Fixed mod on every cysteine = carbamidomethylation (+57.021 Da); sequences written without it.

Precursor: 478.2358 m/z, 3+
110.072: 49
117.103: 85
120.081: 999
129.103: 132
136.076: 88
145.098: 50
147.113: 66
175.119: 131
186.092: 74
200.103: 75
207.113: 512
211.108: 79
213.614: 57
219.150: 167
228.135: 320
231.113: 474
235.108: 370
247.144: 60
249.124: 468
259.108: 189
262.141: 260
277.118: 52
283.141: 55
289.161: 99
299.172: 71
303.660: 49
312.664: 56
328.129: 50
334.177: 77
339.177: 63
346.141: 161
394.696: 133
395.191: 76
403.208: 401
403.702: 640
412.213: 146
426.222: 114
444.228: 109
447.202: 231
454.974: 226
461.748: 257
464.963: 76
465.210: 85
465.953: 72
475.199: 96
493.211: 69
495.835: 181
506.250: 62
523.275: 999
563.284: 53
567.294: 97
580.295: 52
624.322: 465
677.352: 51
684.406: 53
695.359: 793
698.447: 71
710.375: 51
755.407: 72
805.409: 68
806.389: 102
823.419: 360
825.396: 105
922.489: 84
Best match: EFSFVQATPHNR, 0.99
Modifications: none; Organism: Homo sapiens; Precursor neutral mass: 1431.686 Da; Residues the ladder does not order: E1-F2, S3-F4
Annotated peaks:
175.12: y1
289.16: y2
426.22: y3
213.61: y3++
523.28: y4
262.14: y4++
624.32: y5
312.66: y5++
695.36: y6
823.42: y7
412.21: y7++
922.49: y8
461.75: y8++
277.12: b2
506.25: y4-NH3
303.66: y5-H2O++
677.35: y6-H2O
339.18: y6-H2O++
805.41: y7-H2O
806.39: y7-NH3
403.21: y7-H2O++
403.70: y7-NH3++
259.11: b2-H2O
346.14: b3-H2O
493.21: b4-H2O
249.12: a2
200.10: int(QA)
207.11: int(FS-CO)
219.15: int(FV-CO)
228.14: int(VQ)
235.11: int(FS)
247.14: int(FV)
299.17: int(VQA)
334.18: int(SFV)
110.07: immonium H
120.08: immonium F

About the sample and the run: The sample was prepared from Homo sapiens. Protease: trypsin. The method of fragmentation was HCD.